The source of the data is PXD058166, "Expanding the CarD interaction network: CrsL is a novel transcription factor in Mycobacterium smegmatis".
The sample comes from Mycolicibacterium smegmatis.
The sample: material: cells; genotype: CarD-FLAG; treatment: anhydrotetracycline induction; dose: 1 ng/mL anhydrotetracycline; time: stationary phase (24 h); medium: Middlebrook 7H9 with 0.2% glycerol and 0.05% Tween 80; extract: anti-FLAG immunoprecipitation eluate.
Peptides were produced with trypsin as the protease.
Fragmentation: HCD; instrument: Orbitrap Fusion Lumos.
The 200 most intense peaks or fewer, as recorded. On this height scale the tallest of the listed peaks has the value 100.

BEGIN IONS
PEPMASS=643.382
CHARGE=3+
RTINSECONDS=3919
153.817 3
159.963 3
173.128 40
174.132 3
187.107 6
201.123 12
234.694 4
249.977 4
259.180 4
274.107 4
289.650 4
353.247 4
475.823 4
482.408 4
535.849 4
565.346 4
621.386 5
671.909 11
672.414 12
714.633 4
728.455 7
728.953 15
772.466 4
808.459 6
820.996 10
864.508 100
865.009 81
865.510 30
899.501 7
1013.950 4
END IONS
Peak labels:
a2 173.128
a2 iso1 174.132
int. VS 187.107
b2 201.123
y10^2 621.386
y11^2 671.909
y5 672.414
y12^2 728.455
y14^2 820.996
y15^2 864.508
y15^2 iso1 865.009
y15^2 iso2 865.510
y7-NH3 899.501
Shortlist:
1. TVSGQLTLLVPFIDRIR: highly likely
Monoisotopic mass: 1927.1255 Da
Explained intensity: 80%
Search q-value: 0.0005
From protein: SPFH domain/band 7 family protein (MSMEI_3074, I7FLD9)
Residues: 46-62
Protein's organism: Mycolicibacterium smegmatis
Measured neutral mass: 1927.124 Da
Order not shown by the fragments: T1-V2, G4-Q5, L8-F12, I13-R17